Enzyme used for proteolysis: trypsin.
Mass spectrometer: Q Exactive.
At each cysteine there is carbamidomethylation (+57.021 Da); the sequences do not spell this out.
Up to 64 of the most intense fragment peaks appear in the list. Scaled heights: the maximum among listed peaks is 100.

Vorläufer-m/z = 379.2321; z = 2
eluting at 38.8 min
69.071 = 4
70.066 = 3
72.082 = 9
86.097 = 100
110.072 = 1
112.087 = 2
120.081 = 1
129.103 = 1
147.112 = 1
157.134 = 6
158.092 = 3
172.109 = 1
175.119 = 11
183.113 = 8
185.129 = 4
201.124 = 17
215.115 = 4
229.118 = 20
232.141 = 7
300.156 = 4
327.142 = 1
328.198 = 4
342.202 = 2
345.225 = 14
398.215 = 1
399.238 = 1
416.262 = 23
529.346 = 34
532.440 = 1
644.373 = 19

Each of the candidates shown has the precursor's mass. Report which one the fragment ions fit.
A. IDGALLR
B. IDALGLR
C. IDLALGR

Selected: C, IDLALGR.

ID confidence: 0.99
Peak annotations: y1+ (175.12), y2+ (232.14), y3+ (345.23), y4+ (416.26), y5+ (529.35), y6+ (644.37), b2+ (229.12), b3+ (342.20), y1-NH3+ (158.09), y2-NH3+ (215.12), y3-NH3+ (328.20), y4-NH3+ (399.24), a2+ (201.12), internal LA-CO (157.13), internal LA (185.13), internal DLA (300.16), immonium L/I (86.10), immonium R-NH3 (112.09)